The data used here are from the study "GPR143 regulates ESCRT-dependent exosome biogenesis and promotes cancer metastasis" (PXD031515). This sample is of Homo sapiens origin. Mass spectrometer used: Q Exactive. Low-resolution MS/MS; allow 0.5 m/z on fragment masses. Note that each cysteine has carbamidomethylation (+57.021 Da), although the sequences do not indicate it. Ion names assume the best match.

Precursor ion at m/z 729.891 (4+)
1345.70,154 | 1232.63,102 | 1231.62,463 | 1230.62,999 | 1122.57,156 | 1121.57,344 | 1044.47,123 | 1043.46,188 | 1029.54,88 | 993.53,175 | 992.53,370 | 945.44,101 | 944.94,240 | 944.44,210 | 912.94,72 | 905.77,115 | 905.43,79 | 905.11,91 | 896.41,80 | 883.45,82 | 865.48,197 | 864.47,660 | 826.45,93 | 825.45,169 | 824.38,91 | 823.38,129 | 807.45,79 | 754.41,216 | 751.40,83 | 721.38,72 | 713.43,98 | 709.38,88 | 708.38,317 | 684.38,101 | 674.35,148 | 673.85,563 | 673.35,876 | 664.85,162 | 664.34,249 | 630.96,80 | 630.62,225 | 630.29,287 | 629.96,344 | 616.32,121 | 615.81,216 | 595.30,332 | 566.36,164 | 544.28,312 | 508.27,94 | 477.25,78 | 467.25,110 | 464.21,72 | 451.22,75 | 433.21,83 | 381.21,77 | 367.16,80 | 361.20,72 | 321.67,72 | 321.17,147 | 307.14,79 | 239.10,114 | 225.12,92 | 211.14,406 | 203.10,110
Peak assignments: 673.35 y7, 451.22 y9++, 1043.46 y20++, 905.77 y25+++, 203.10 b1, 566.36 b9++, 944.94 b16++, 883.45 y9-NH3, 616.32 b11-H3PO4++, 896.41 b16-H3PO4++
Peptide call: [Acetyl]-CLHVVT[Phospho]EAVTPLGIYLKARVEAGGLK
Confidence: 30%
Lower-ranked matches: [Acetyl]-CLHVVTEAVT[Phospho]PLGIYLKARVEAGGLK - 5%; [Acetyl]-CLHVVTEAVTPLGIY[Phospho]LKARVEAGGLK - 5%
The fragments leave the site open.
Observed mass: 2915.535 Da